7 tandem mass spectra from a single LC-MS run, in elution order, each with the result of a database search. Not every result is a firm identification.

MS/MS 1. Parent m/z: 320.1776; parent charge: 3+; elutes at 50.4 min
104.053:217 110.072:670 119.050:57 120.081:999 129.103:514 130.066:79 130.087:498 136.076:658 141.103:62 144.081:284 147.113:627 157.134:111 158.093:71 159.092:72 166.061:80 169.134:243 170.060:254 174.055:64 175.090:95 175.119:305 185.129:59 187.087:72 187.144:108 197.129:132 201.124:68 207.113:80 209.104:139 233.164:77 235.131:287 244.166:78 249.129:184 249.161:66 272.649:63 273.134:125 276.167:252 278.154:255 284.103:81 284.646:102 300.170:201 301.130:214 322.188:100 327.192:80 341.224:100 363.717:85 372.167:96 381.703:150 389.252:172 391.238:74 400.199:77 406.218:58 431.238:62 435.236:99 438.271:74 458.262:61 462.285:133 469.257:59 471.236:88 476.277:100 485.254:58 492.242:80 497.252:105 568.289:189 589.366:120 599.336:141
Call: PVYHAIMK (prob. 0.99)
Ion assignments: 104.053 [imm(M)] | 110.072 [imm(H)] | 129.103 [y1-18] | 130.087 [y1-17] | 136.076 [imm(Y)] | 147.113 [y1] | 157.134 [internal AI-28] | 169.134 [a2] | 185.129 [internal AI] | 197.129 [b2] | 209.104 [internal HA] | 249.129 [b4^2] | 273.134 [internal YH-28] | 278.154 [y2] | 284.646 [b5^2] | 300.170 [y5^2] | 301.130 [internal YH] | 322.188 [internal HAI] | 372.167 [internal YHA] | 381.703 [y6^2] | 391.238 [y3] | 400.199 [internal VYH] | 431.238 [y7^2] | 469.257 [a4] | 471.236 [internal VYHA] | 485.254 [internal YHAI] | 497.252 [b4] | 568.289 [b5] | 599.336 [y5]

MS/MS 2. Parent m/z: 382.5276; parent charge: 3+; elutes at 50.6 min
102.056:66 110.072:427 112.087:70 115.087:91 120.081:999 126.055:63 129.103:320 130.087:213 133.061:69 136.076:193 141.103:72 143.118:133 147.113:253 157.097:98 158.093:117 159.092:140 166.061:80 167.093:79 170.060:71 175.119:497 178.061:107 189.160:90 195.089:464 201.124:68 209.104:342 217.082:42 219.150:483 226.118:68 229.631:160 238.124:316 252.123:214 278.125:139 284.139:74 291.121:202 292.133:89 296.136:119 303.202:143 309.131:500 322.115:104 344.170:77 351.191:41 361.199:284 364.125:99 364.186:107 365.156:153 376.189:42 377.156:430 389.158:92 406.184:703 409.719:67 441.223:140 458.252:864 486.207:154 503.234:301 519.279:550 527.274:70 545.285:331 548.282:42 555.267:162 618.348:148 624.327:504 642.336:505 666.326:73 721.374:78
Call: GHNPPPSPWR picked at isotope +1 (prob. 0.99)
Ion assignments: 110.072 [imm(H)] | 112.087 [imm(R-17)] | 158.093 [y1-17] | 159.092 [imm(W)] | 167.093 [a2] | 175.119 [y1] | 195.089 [b2] | 229.631 [y3^2] | 252.123 [b5^2] | 284.139 [internal PW] | 291.121 [b3-18] | 292.133 [b6-17^2] | 309.131 [b3] | 344.170 [b7^2] | 361.199 [y2] | 376.189 [precursor-18^3] | 389.158 [b4-17] | 406.184 [b4] | 409.719 [y7-18^2] | 441.223 [y3-17] | 458.252 [y3] | 486.207 [b5-17] | 503.234 [b5] | 527.274 [y4-18] | 545.285 [y4] | 624.327 [y5-18] | 642.336 [y5] | 721.374 [y6-18]

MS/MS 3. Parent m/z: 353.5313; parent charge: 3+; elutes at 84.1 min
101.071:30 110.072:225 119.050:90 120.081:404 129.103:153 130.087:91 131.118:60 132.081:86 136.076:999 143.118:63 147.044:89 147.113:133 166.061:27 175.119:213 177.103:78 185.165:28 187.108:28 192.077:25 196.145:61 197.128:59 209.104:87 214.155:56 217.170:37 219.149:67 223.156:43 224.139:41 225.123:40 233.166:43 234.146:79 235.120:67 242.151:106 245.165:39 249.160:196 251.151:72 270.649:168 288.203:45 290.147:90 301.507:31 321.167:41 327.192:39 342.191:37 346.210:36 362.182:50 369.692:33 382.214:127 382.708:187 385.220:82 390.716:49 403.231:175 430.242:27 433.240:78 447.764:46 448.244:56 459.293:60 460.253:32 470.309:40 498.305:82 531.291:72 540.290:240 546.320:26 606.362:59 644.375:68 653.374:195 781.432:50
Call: YIQLHLDR picked at isotope +1 (prob. 0.99)
Ion assignments: 101.071 [imm(Q)] | 110.072 [imm(H)] | 136.076 [imm(Y)] | 175.119 [y1] | 214.155 [internal IQ-28] | 223.156 [internal LH-28] | 242.151 [internal IQ] | 249.160 [a2] | 251.151 [internal LH] | 270.649 [y4^2] | 290.147 [y2] | 327.192 [y5^2] | 382.214 [y6-18^2] | 382.708 [y6-17^2] | 385.220 [y3-18] | 403.231 [y3] | 447.764 [y7^2] | 540.290 [y4] | 653.374 [y5] | 781.432 [y6]

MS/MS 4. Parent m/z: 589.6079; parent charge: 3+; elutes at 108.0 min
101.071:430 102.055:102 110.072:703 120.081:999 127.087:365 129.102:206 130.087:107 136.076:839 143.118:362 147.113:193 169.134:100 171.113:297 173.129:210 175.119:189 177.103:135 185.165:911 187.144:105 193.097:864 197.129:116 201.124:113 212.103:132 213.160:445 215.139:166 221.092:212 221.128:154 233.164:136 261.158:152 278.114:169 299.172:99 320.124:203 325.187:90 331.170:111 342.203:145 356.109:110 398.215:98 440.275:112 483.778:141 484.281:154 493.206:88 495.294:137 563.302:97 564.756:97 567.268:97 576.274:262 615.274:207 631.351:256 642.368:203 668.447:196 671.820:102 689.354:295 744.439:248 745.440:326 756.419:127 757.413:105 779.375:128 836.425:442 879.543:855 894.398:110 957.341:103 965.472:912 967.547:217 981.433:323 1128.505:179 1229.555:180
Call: GYGFITFSDSEC(+57.02)AK(+57.02)K (prob. 0.70)
Ion assignments: 102.055 [imm(E)] | 120.081 [imm(F)] | 129.102 [y1-18] | 130.087 [y1-17] | 136.076 [imm(Y)] | 147.113 [y1] | 193.097 [a2] | 221.092 [b2] | 278.114 [b3] | 563.302 [y4] | 564.756 [y9^2] | 615.274 [y10^2] | 671.820 [y11^2] | 779.375 [y6] | 894.398 [y7] | 981.433 [y8] | 1128.505 [y9] | 1229.555 [y10]

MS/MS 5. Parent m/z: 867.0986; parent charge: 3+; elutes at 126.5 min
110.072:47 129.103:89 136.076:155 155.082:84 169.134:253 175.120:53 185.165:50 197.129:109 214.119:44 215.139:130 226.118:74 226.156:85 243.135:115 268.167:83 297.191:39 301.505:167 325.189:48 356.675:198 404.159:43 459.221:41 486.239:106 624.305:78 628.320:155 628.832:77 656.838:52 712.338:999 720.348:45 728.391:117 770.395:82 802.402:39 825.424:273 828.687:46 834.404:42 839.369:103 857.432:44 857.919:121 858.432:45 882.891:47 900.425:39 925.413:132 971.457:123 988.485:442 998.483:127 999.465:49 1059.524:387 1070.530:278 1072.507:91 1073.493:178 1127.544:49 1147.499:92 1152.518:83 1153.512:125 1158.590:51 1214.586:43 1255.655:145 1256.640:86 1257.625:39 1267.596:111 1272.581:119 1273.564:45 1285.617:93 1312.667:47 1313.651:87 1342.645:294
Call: SSAAIGHFEAVGSAGPVAYLPESHSR picked at isotope +2 (prob. 0.99)
Ion assignments: 110.072 [imm(H)] | 136.076 [imm(Y)] | 155.082 [internal GP] | 169.134 [internal PV-28] | 175.120 [y1] | 197.129 [internal PV] | 226.118 [internal AGP] | 268.167 [internal PVA] | 325.189 [internal AGPV] | 356.675 [y6^2] | 486.239 [y4] | 624.305 [b7] | 628.320 [y11^2] | 656.838 [y12^2] | 712.338 [y6] | 720.348 [b16^2] | 825.424 [y7] | 900.425 [b9] | 971.457 [b10] | 988.485 [y8] | 1059.524 [y9] | 1070.530 [b11] | 1127.544 [b12] | 1158.590 [y10] | 1214.586 [b13] | 1255.655 [y11] | 1257.625 [a14] | 1267.596 [b14-18] | 1285.617 [b14] | 1312.667 [y12] | 1342.645 [b15]

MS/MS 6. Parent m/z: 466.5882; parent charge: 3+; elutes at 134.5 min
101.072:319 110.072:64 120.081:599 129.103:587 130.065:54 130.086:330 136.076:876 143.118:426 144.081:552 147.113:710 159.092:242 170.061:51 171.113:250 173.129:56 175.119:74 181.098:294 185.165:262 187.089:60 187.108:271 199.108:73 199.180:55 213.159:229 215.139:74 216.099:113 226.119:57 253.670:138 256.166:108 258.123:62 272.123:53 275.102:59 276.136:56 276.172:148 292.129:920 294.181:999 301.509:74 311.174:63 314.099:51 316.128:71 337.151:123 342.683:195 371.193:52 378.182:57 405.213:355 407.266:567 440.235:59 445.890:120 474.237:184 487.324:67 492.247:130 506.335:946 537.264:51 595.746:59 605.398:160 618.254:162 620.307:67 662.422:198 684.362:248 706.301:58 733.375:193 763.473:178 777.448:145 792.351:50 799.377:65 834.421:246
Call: YQLSQDGVVLFK picked at isotope +1 (prob. 0.99)
Ion assignments: 101.072 [imm(Q)] | 120.081 [imm(F)] | 129.103 [y1-18] | 130.086 [y1-17] | 136.076 [imm(Y)] | 147.113 [y1] | 185.165 [internal VL-28] | 213.159 [internal VL] | 216.099 [internal SQ] | 253.670 [y4^2] | 256.166 [internal GVV] | 272.123 [internal DGV] | 275.102 [b2-17] | 276.172 [y2-18] | 292.129 [b2] | 294.181 [y2] | 371.193 [internal DGVV] | 405.213 [b3] | 407.266 [y3] | 474.237 [b4-18] | 492.247 [b4] | 506.335 [y4] | 605.398 [y5] | 620.307 [b5] | 662.422 [y6] | 777.448 [y7] | 792.351 [b7]

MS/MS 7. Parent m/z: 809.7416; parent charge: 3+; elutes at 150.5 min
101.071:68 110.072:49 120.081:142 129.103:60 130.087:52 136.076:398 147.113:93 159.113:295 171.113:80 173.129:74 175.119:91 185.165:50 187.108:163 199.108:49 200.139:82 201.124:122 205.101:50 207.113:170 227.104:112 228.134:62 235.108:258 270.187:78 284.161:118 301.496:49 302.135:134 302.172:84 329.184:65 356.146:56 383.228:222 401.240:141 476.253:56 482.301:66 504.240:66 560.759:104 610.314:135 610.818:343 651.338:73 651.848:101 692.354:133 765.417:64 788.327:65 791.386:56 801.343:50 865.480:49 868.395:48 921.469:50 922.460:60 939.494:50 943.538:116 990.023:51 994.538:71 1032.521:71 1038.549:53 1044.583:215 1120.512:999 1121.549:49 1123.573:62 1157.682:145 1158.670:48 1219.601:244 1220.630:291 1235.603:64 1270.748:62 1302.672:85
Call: SVDFTQDSNYLLTGGQDK(+57.02)LLR (prob. 0.40)
Ion assignments: 101.071 [imm(Q)] | 120.081 [imm(F)] | 136.076 [imm(Y)] | 159.113 [a2] | 175.119 [y1] | 187.108 [b2] | 302.135 [b3] | 329.184 [internal LTGG] | 939.494 [y16^2] | 943.538 [y8] | 990.023 [y17^2] | 1044.583 [y9] | 1270.748 [y11]

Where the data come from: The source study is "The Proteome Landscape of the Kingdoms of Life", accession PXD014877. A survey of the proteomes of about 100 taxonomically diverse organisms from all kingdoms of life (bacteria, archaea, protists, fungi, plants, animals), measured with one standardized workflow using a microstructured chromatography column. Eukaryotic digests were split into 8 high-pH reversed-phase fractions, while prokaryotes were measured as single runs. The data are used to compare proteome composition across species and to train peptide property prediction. Automated in-StageTip (PreOmics iST) lysis, reduction and alkylation at 95 °C, trypsin/LysC digestion; eukaryotic peptides fractionated into 8 high-pH reversed-phase fractions; nanoLC on uPAC micropillar columns, label-free DDA on Q Exactive HF-X. Sample details: organism: Gallus gallus; fraction: high-pH fraction 7. Cleaved with trypsin. Method used for fragmentation: HCD.